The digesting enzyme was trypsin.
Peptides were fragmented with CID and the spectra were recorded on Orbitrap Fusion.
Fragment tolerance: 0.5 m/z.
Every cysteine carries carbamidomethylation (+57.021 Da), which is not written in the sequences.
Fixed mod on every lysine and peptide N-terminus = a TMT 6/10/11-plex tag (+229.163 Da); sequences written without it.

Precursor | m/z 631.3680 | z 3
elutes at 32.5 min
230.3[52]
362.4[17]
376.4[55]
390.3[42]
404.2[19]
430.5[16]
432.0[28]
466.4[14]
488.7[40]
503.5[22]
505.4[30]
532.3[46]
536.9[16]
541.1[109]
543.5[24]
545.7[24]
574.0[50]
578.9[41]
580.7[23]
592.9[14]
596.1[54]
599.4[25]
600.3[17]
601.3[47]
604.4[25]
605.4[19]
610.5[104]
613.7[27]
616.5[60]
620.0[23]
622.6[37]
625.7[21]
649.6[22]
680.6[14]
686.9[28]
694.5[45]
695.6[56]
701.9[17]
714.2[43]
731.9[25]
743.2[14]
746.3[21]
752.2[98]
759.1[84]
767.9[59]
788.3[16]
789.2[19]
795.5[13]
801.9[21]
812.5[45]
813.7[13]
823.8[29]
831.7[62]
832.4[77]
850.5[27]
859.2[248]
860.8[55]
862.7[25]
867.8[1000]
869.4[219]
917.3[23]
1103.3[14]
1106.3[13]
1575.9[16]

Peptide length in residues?
The peptide is 10 residues long.

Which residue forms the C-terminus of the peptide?
Residue: lysine (K).

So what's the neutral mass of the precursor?
The calculation (m/z − 1.00728) × 3 returns 1891.082 Da.

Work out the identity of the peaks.
376.4 y(1); 505.4 y(2); 862.7 y(3); 432.0 y(3)^2; 545.7 y(5)^2; 574.0 y(6)^2; 695.6 y(8)^2; 752.2 y(9)^2; 390.3 b(1); 746.3 b(4); 917.3 b(6); 694.5 b(8)^2; 759.1 b(9)^2; 604.4 a(3)

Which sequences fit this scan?
CLENGNLKEK - 0.99

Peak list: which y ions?
y1, y2, y3, y5, y6, y8 and y9.